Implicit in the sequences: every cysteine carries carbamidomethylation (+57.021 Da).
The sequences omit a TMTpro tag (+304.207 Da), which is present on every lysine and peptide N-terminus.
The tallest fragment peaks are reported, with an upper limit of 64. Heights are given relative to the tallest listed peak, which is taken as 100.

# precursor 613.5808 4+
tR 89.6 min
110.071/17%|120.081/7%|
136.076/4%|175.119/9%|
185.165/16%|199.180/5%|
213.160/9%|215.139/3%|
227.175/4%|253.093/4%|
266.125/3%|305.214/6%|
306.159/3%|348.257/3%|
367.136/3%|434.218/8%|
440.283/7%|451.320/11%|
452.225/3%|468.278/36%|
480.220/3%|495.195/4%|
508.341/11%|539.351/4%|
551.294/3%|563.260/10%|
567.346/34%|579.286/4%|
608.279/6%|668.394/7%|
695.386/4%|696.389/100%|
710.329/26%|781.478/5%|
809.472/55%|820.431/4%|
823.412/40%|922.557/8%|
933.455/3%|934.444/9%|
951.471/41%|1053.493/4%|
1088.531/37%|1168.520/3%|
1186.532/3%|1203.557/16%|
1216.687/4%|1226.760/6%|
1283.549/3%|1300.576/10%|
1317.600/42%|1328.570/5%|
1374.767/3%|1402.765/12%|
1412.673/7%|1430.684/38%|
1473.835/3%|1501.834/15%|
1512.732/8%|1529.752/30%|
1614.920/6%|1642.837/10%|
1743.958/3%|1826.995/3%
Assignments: 175.119 y1 +R; 306.159 y2 +M; 434.218 y3 +Q; 563.260 y4 +E; 710.329 y5 +F; 823.412 y6 +L; 951.471 y7 +Q; 1088.531 y8 +H; 1203.557 y9 +D; 1317.600 y10 +N; 1430.684 y11 +I; 1529.752 y12 +V; 1642.837 y13 +I; 468.278 b1 +Y; 567.346 b2 +V; 696.389 b3 +E; 809.472 b4 +L; 922.557 b5 +I; 933.455 y7-H2O; 934.444 y7-NH3; 1186.532 y9-NH3; 1300.576 y10-NH3; 1412.673 y11-H2O; 1512.732 y12-NH3; 440.283 a1; 539.351 a2; 668.394 a3; 781.478 a4; 185.165 int IV-CO; 199.180 int LI-CO; 213.160 int IV; 227.175 int LI; 253.093 int DH; 266.125 int HQ; 367.136 int NDH; 480.220 int INDH; 495.195 int NDHQ; 110.071 immonium H; 120.081 immonium F; 136.076 immonium Y; 305.214 whole tag
Likeliest peptide: YVELIVINDHQLFEQMR
Match confidence: 99%
Next best: none
Modified residues: only the fixed ones
Molecular formula: C105[13C]7H176N26[15N]2O31S
Theoretical neutral mass: 2450.2953 Da
Precursor error: -0.5 ppm
Share of listed intensity explained: 85%
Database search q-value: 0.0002
Protein match: ADAM metallopeptidase domain 11 (Adam11, D4A6U1)
Protein positions: 205-221
Taxon: Rattus norvegicus
Precursor neutral mass: 2450.294 Da
Residues the ladder does not order: none

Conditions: Organism(s): Rattus norvegicus. Recorded for this sample: material: hippocampus; time: aged (70 weeks old at start); tmt mix: ethanol gavage and water gavage rats; fraction: 17. For digestion, trypsin was used. What were the spectra measured on? Q Exactive HF.